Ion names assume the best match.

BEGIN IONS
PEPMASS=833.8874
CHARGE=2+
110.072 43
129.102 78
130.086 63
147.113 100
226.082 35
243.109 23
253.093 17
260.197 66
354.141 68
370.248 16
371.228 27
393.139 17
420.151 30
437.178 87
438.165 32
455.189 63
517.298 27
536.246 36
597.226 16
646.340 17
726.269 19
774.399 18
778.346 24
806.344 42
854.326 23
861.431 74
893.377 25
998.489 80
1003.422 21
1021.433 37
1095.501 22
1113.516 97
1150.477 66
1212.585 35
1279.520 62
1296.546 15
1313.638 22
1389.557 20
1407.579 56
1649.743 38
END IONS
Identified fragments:
110.072 → imm H
129.102 → y1-H2O
130.086 → y1-NH3
147.113 → y1
226.082 → b2
243.109 → int(NQ)
253.093 → int(DH)
260.197 → y2
354.141 → b3
370.248 → y3-H2O
371.228 → y3-NH3
437.178 → b4-H2O
438.165 → b4-NH3
455.189 → b4
517.298 → y4
536.246 → b5-H2O
646.340 → y5
774.399 → y6
778.346 → a7
806.344 → b7
861.431 → y7
893.377 → b8
998.489 → y8
1003.422 → b9-H2O
1021.433 → b9
1095.501 → y9-H2O
1113.516 → y9
1150.477 → b10
1212.585 → y10
1279.520 → b11
1313.638 → y11
1389.557 → b12-H2O
1407.579 → b12
Top hit: (-17.03)-QNQTVDHSQEEQLK (very strong, 99%)
Calculated monoisotopic mass: 1665.7594 Da | Precursor mass error: +0.5 ppm | Intensity explained: 90% | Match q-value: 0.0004 | Precursor neutral mass: 1665.760 Da | Stretches of unproven order: Q1-N2

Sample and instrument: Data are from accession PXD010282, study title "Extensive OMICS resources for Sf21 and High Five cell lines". The study covers Spodoptera frugiperda and Trichoplusia ni. Conditions of this sample: strain: Sf21; material: cells; extract: tryptic peptides, high pH reversed-phase prefractionated; method: MaxQuant Andromeda peak list, HCD FTMS. Cleaved with trypsin. Multiply charged fragments may be listed at their singly charged m/z, since the data were charge-deconvoluted.